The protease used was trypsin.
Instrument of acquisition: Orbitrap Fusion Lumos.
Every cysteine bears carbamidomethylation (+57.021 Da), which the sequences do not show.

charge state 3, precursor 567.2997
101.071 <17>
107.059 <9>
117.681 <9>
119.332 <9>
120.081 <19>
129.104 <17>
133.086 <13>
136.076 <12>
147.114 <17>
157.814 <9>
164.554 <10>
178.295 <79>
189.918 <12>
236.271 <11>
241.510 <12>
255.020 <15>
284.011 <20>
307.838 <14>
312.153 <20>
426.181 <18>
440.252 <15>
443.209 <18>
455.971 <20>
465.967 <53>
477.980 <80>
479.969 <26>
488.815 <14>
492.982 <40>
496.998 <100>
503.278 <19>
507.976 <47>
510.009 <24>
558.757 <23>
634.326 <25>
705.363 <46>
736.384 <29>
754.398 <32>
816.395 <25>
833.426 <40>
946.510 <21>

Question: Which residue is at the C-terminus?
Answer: The residue is lysine (K).

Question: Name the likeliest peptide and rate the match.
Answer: QWQPTLLQAMQVEK - high, 99%

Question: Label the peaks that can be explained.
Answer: 101.071 = a(1), 129.104 = y(1)-18, 147.114 = y(1), 426.181 = b(3)-17, 440.252 = int(QPTL), 443.209 = b(3), 503.278 = y(4), 634.326 = y(5), 705.363 = y(6), 736.384 = b(6)-18, 754.398 = b(6), 816.395 = y(7)-17, 833.426 = y(7), 946.510 = y(8)

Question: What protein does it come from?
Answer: TATA box-binding protein-associated factor RNA polymerase I subunit C (TAF1C, Q15572), residues 324 to 337.

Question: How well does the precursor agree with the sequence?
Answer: Theoretical m/z = 567.2994, thus error = +0.6 ppm.